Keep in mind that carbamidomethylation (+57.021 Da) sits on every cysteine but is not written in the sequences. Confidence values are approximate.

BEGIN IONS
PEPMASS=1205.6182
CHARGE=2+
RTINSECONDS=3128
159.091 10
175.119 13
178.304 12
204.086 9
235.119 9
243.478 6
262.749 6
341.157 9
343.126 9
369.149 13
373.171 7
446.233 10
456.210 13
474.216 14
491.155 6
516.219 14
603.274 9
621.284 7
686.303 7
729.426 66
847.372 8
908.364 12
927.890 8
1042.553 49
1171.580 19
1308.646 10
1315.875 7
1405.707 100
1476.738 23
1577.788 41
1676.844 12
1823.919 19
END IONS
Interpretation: ISGDTIFVTAPHEPTDGIIGVN[Deamidated]R (high, 95%)
Mods: deamidation on N22
Molecular formula: C106H168N28O36
Intensity explained: 73%
Bond coverage: 13 of 22
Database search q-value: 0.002
Neutral mass: 2409.222 Da
Stretches of unproven order: I1-D4, P14-D16, G17-I19, G20-N22
Annotation:
  175.119 y1
  235.119 internal-PH
  373.171 b4
  446.233 y4
  456.210 b5-H2O
  474.216 b5
  729.426 y7
  1042.553 y10
  1171.580 y11
  1308.646 y12
  1405.707 y13
  1476.738 y14
  1577.788 y15
  1676.844 y16
  1823.919 y17

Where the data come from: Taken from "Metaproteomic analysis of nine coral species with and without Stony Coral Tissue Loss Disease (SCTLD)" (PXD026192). Cleavage enzyme: trypsin. Mass spectrometer used: Orbitrap Fusion Lumos.